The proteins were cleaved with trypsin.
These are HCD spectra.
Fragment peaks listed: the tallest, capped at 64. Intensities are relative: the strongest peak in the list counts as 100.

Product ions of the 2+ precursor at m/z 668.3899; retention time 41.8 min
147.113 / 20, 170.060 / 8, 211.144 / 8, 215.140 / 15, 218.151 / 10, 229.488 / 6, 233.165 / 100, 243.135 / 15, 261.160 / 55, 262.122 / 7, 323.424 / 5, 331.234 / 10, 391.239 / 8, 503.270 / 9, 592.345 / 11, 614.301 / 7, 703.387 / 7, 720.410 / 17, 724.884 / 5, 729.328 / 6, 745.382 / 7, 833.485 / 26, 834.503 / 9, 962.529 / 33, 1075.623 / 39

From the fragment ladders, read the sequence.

The precursor is at m/z 668.3899, its charge is 2+, and its neutral mass is 1334.765 Da.

We read the y series from the C-terminus, starting from water plus a proton (19.018):
y1 147.113: +128.095 = K
y2 218.151: +71.038 = A
y3 331.234: +113.083 = L/I
y5 592.345: +261.111 = tentatively F + N, order unknown
y6 720.410: +128.065 = Q
y7 833.485: +113.075 = L/I
y8 962.529: +129.044 = E
y9 1075.623: +113.094 = L/I
From the last y ion to the whole peptide (MH+): 260.15 = tentatively F + L/I, order unknown

Combined: <260.15>LELQ<261.111>LAK. These steps give only the mass of each gap. Mass does not tell L from I, so L stands for either.

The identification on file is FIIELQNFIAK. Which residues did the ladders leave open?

FI accounts for the 260.15 gap (calc. 260.152).
NF accounts for the 261.111 gap (calc. 261.111).
Total: 1334.760 Da calculated, 1334.765 Da from the precursor.

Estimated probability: 0.99
Ion assignments:
147.11 → y1
215.14 → internal IE-CO
218.15 → y2
233.17 → a2
243.14 → internal IE
261.16 → b2
331.23 → y3
592.35 → y5
703.39 → y6-NH3
720.41 → y6
833.49 → y7
962.53 → y8
1075.62 → y9